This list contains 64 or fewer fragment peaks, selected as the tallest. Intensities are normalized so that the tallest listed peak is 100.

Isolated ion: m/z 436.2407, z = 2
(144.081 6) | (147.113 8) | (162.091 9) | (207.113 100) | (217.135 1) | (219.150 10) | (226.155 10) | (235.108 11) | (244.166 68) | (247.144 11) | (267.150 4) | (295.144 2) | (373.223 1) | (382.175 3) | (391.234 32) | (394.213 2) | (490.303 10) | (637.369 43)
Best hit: SFFVFPK (confident, 99%)
PTMs: none
Elemental formula: C46H62N8O9
Theoretical neutral mass: 870.4640 Da
Explained intensity: 95%
Cleavages seen: 5 of 6
Source protein: KOW domain-containing protein (AN1_LOCUS21234, A0A654FY51)
Residues: 93-99
Neutral mass: 870.467 Da
Fragment annotation: 207.113 -> a2; 244.166 -> y2; 637.369 -> y5; 391.234 -> y3; 235.108 -> b2; 247.144 -> internal FV; 490.303 -> y4; 226.155 -> y2-H2O; 219.150 -> internal FV-CO; 147.113 -> y1; 267.150 -> internal FF-CO; 382.175 -> b3; 394.213 -> internal FFV; 295.144 -> internal FF; 373.223 -> y3-H2O

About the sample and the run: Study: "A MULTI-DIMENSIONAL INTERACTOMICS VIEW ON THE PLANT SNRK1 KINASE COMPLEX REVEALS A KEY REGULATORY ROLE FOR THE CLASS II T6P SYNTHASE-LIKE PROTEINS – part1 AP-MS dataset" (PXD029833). The sample was obtained from Arabidopsis thaliana. The protease used was trypsin.